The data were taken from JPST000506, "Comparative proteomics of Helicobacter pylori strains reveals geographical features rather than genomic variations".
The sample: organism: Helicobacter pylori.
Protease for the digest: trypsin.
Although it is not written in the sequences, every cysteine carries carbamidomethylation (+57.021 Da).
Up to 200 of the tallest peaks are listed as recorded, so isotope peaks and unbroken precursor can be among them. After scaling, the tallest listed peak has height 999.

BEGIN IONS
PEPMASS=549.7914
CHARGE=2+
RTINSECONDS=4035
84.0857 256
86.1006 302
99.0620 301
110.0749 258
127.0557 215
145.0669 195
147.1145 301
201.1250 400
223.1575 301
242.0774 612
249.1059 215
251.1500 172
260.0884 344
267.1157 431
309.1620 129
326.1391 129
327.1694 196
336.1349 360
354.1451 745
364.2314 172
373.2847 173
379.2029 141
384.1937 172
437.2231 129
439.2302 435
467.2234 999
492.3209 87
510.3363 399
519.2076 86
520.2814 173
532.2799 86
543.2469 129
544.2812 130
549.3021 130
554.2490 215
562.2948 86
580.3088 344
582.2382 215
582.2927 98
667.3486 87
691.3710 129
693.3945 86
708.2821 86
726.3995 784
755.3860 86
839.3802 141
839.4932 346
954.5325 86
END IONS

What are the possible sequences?
- GSDISEHLLK: 99%

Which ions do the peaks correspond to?
147.1145 -> y1, 242.0774 -> b3-18, 260.0884 -> b3, 373.2847 -> y3, 467.2234 -> ISEH internal, 510.3363 -> y4, 708.2821 -> b7-18, 839.3802 -> b8, 839.4932 -> y7, 954.5325 -> y8

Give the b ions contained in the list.
b3 and b8.

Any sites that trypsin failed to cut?
None present.

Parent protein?
L-glutamate gamma-semialdehyde dehydrogenase (F7218_02085, A0A7K1NZN3, Helicobacter pylori), residues 700 to 709; number of other genes with the same peptide: 35.

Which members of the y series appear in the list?
y1, y3, y4, y7 and y8.